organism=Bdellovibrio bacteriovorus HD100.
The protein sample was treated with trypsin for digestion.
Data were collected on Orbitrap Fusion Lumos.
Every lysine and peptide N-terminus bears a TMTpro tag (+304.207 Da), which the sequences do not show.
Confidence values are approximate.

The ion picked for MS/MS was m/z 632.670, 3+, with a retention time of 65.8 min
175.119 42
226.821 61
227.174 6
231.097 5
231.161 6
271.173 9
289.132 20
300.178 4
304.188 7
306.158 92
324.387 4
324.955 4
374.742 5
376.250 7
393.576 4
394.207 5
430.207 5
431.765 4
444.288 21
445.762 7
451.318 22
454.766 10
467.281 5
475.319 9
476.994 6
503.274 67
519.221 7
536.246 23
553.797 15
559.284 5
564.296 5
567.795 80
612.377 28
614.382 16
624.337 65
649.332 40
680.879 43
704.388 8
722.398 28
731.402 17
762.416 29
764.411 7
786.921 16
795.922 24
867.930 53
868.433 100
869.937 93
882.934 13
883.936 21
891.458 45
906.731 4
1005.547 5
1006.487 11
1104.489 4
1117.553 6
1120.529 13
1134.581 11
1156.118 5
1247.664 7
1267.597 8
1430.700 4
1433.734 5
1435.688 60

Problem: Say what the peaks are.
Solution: {"306.16": "y2", "567.80": "b7 2+", "503.27": "b6 2+", "624.34": "b8 2+", "1435.69": "y12", "891.46": "y7", "680.88": "b9 2+", "175.12": "y1", "649.33": "y5", "762.42": "y6", "722.40": "b10-H2O 2+", "612.38": "b3-NH3", "795.92": "b11 2+", "536.25": "y4", "289.13": "y2-NH3", "731.40": "b10 2+", "786.92": "b11-H2O 2+", "1120.53": "y9", "1006.49": "y8", "1134.58": "b7", "271.17": "b2-NH3 2+", "1267.60": "y10", "1247.66": "b8", "519.22": "y4-NH3", "445.76": "b5 2+", "1117.55": "b7-NH3", "231.16": "b1 2+", "227.17": "internal II", "430.21": "internal PAFN", "1005.55": "b6", "559.28": "b7-NH3 2+", "231.10": "internal TE"}

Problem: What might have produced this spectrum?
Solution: RPAFNDEIITEMR (0.99)